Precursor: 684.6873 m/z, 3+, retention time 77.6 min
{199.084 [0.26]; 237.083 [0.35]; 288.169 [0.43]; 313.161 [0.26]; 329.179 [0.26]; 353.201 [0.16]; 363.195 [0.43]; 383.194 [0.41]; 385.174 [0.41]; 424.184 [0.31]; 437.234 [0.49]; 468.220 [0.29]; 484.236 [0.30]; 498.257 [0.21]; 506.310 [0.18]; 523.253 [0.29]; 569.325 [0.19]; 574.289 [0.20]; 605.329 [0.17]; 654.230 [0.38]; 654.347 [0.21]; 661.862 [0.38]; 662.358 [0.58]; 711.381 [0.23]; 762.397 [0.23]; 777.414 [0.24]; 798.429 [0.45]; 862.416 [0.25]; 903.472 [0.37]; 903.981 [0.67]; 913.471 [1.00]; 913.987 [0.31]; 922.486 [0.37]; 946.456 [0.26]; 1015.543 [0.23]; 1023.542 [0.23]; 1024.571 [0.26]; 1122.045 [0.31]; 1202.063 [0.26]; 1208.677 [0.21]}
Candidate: DLETATVDAITLFGDKNTK
Estimated confidence: probable, 90%
Modifications: none
Elemental formula: C89H146N22O33
Error: -1.1 ppm
Bonds covered: 6 of 18
From protein: Type I restriction enzyme endonuclease subunit (Fjoh_4396, A5FBL4)
Observed mass: 2051.040 Da
Order taken from the database: D1-T6, D8-I10, L12-F13, D15-K19
Peaks accounted for:
{199.084 [0.26] [?]; 237.083 [0.35] [?]; 288.169 [0.43] [?]; 313.161 [0.26] [?]; 329.179 [0.26] [?]; 353.201 [0.16] [?]; 363.195 [0.43] [?]; 383.194 [0.41] [?]; 385.174 [0.41] [?]; 424.184 [0.31] [?]; 437.234 [0.49] [?]; 468.220 [0.29] [?]; 484.236 [0.30] [?]; 498.257 [0.21] [?]; 506.310 [0.18] [?]; 523.253 [0.29] [?]; 569.325 [0.19] [?]; 574.289 [0.20] [?]; 605.329 [0.17] [y5]; 654.230 [0.38] [?]; 654.347 [0.21] [?]; 661.862 [0.38] [y12++]; 662.358 [0.58] [y6]; 711.381 [0.23] [y13++]; 762.397 [0.23] [?]; 777.414 [0.24] [?]; 798.429 [0.45] [?]; 862.416 [0.25] [?]; 903.472 [0.37] [y17-H2O++]; 903.981 [0.67] [y17-H2O++ 13C]; 913.471 [1.00] [?]; 913.987 [0.31] [?]; 922.486 [0.37] [y8]; 946.456 [0.26] [?]; 1015.543 [0.23] [?]; 1023.542 [0.23] [y9]; 1024.571 [0.26] [?]; 1122.045 [0.31] [?]; 1202.063 [0.26] [?]; 1208.677 [0.21] [?]}

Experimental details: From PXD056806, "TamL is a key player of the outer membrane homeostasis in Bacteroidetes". The sample was obtained from Flavobacterium johnsoniae. The sample: medium: CYE medium. Enzyme used for proteolysis: trypsin. Instrument used: timsTOF Pro.